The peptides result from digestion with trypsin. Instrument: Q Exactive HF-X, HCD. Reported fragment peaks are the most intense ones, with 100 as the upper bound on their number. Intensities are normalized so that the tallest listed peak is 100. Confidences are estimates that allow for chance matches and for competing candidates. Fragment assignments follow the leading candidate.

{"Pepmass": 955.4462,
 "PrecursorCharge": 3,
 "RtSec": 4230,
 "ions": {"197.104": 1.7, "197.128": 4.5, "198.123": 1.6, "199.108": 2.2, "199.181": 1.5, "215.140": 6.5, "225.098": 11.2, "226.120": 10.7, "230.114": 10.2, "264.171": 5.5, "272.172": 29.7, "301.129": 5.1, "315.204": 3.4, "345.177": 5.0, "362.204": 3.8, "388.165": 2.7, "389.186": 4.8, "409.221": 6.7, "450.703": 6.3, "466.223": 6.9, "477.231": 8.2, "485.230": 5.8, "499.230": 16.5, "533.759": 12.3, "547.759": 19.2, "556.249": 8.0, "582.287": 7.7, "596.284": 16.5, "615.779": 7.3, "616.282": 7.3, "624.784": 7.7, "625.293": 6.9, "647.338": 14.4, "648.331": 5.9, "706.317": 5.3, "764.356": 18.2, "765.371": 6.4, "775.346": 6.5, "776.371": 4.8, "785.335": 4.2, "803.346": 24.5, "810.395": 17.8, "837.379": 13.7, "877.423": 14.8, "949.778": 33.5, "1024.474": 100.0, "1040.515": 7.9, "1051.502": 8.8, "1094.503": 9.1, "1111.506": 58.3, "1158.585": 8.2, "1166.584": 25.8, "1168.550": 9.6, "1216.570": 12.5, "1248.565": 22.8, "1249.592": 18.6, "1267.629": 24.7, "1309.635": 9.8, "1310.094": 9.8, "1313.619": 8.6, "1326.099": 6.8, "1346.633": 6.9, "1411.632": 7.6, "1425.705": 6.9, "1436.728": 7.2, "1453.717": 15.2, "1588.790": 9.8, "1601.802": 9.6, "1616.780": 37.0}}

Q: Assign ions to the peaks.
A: int HS-CO 197.104, b2-H2O 197.128, b2 215.140, int HS 225.098, int YH 301.129, int YHS 388.165, y3 409.221, y9^2+ 556.249, y10-H2O^2+ 615.779, y10-NH3^2+ 616.282, y10^2+ 624.784, y11^2+ 706.317, y6 764.356, b14^2+ 877.423, p-NH3^3+ 949.778, y8 1024.474, y9 1111.506, b10 1166.584, y19^2+ 1216.570, y10 1248.565, b11 1267.629, b21^2+ 1310.094, y11 1411.632, b12 1453.717, a13 1588.790, b13 1616.780

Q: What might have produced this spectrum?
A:
1. TIAFGRYELDTWYHSPYPEEYAR	0.99

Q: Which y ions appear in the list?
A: y3, y6, y8, y9, y10, y11 and y19.